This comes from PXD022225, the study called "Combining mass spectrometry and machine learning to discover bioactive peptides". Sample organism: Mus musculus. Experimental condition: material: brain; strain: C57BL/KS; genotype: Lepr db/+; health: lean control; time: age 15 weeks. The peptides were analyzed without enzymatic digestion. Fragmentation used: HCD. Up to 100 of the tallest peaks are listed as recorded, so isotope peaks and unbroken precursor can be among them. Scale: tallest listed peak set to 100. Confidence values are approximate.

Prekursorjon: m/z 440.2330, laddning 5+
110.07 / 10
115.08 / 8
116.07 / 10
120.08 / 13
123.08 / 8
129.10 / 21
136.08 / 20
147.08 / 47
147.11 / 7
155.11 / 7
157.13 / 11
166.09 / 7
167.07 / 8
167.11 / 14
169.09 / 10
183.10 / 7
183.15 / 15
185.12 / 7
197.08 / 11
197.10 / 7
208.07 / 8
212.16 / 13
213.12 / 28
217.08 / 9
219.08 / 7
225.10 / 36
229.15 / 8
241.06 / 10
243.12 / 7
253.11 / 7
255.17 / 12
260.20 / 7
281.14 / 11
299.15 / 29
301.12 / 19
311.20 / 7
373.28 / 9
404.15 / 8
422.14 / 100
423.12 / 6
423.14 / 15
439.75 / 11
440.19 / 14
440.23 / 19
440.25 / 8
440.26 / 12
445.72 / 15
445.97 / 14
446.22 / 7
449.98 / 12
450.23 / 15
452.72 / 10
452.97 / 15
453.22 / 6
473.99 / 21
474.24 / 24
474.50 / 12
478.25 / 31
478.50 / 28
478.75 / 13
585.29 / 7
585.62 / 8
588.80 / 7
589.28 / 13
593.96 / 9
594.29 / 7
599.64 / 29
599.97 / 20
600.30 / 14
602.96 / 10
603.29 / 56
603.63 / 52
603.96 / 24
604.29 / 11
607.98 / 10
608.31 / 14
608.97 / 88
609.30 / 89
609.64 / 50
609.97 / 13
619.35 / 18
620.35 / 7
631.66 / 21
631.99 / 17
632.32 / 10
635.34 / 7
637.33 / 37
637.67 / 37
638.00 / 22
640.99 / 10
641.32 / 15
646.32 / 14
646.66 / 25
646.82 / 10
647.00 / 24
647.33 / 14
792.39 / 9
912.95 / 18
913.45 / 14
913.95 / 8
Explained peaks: 147.08: y(2) +AG; 225.10: b(2) +SH; 213.12: b(5)(3+) +QKR; 588.80: b(10)(2+); 646.32: b(11)(2+) +D; 585.29: b(15)(3+); 912.95: b(16)(2+) +A; 608.97: b(16)(3+); 646.66: b(17)(3+) +I; 619.35: b(5)-18; 197.10: a(2); 110.07: immonium H; 120.08: immonium F; 136.08: immonium Y; 585.62: b(15)(3+) 13C; 609.30: b(16)(3+) 13C; 609.64: b(16)(3+) 13C2; 609.97: b(16)(3+) 13C3; 620.35: b(5)-18 13C; 646.82: b(11)(2+) 13C; 647.00: b(17)(3+) 13C; 647.33: b(17)(3+) 13C2; 913.45: b(16)(2+) 13C; 913.95: b(16)(2+) 13C2
Putative peptide: SHQKRAPSFHDKYGNAILAG
Assignment confidence: 90%
PTMs: none
Molecular formula: C97H149N31O28
Monoisotopic mass: 2196.1188 Da
Backbone bonds with an ion: 8 of 19
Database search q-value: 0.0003
Protein match: Cytochrome c oxidase subunit 7B, mitochondrial (Cox7b, P56393)
Taxon: Mus musculus
Precursor neutral mass: 2196.129 Da
Residues the ladder does not order: S1-H2, Q3-R5, A6-H10, K12-N15, A19-G20